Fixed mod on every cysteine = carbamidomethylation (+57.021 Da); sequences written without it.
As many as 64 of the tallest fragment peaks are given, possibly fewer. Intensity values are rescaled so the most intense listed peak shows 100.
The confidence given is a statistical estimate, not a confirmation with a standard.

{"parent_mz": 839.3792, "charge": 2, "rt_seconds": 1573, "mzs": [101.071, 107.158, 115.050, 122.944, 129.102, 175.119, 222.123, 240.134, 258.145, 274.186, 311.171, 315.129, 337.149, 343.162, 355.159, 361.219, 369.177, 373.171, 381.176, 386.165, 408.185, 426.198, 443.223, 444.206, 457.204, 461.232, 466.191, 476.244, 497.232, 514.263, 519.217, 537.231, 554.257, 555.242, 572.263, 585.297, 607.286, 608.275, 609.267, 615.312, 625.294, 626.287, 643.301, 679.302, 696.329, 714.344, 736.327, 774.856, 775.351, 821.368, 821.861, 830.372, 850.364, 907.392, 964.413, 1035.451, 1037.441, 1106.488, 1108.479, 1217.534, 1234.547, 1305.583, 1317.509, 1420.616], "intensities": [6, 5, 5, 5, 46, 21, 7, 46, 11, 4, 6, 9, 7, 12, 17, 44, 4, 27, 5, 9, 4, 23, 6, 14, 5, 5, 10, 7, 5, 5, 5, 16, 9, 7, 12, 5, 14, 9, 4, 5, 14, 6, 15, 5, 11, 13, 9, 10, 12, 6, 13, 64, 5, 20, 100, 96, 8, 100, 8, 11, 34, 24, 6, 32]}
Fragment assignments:
y1 +R	175.119
y2 +V	274.186
y3 +S	361.219
y4 +D	476.244
y5 +M	607.286
y6 +E	736.327
y7 +N	850.364
y8 +G	907.392
y9 +G	964.413
y10 +A	1035.451
y11 +A	1106.488
y12 +Q	1234.547
y13 +A	1305.583
y14 +D	1420.616
y15++ +K	774.856
b2 +EK	258.145
b3 +D	373.171
b4 +A	444.206
b5 +Q	572.263
b6 +A	643.301
b7 +A	714.344
y12-NH3++	609.267
b2-H2O	240.134
b3-H2O	355.159
b4-H2O	426.198
b5-H2O	554.257
b5-NH3	555.242
b6-H2O	625.294
b7-H2O	696.329
a6	615.312
p-H2O++	830.372
internal GG	115.050
internal DAQ	315.129
internal DAQA	386.165
internal KDAQ	443.223
Q immonium	101.071
y15++ 13C	775.351
Best hit: EKDAQAAGGNEMDSVR (0.99)
Mods: none | Mass error: +0.9 ppm | Matched intensity: 79% | Bond coverage: 15 of 15 | Neutral mass: 1676.744 Da | Order not shown by the fragments: none

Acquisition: Source species: Marchantia polymorpha. The sample: run type: fraction series; material: thallus with rhizoids; pooled conditions: Tak-1, Tak-2, Mpfer-1, Mpmri-1; extract: strong cation exchange fractionation; fraction: SCX fraction 5. For digestion, trypsin was used. The mass spectrometer used was Q Exactive Plus, with HCD as the fragmentation method.